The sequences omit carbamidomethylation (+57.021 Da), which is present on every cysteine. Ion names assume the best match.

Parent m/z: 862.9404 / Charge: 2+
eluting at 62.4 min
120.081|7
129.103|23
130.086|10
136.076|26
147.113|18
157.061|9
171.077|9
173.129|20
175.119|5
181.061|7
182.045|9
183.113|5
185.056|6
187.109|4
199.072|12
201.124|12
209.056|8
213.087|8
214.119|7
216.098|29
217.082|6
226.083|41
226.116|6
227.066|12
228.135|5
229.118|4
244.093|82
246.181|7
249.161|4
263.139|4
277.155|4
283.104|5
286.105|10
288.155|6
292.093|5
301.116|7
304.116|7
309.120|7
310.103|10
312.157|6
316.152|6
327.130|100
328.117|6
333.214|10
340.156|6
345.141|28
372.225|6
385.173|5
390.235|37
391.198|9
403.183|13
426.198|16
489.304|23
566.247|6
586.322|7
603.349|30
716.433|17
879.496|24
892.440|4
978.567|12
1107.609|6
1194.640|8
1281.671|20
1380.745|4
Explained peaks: y1-H2O = 129.103, y1-NH3 = 130.086, imm Y = 136.076, y1 = 147.113, TV-CO internal = 173.129, TV-H2O internal = 183.113, VS internal = 187.109, SE-H2O internal = 199.072, TV internal = 201.124, NV internal = 214.119, a2 = 216.098, SE internal = 217.082, b2-H2O = 226.083, b2-NH3 = 227.066, LN internal = 228.135, EV internal = 229.118, b2 = 244.093, y2 = 246.181, YL-CO internal = 249.161, VY internal = 263.139, YL internal = 277.155, SSE-H2O internal = 286.105, TVS internal = 288.155, SSE internal = 304.116, SEV internal = 316.152, b3-H2O = 327.130, b3-NH3 = 328.117, y3 = 333.214, b3 = 345.141, y4-H2O = 372.225, y4 = 390.235, YLN internal = 391.198, VSSE internal = 403.183, b4-H2O = 426.198, y5 = 489.304, y6-NH3 = 586.322, y6 = 603.349, y7 = 716.433, y8 = 879.496, y9 = 978.567, y10 = 1107.609, y11 = 1194.640, y12 = 1281.671, y13 = 1380.745
Assignment: NETVSSEVYLNVGSVK
Estimated probability: 99%
Also possible: nothing close
Elemental formula: C74H121N19O28
Calculated mass: 1723.8628 Da
Share of listed intensity explained: 84%
Species: Treponema denticola
Order not shown by the fragments: N1-E2

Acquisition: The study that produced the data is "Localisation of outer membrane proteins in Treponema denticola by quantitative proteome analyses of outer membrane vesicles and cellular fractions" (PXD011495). In terms of species, the sample is from Treponema denticola ATCC 35405. Conditions of this sample: strain: ATCC 35405. Cleaved with trypsin. Recorded with HCD fragmentation (instrument: Q Exactive).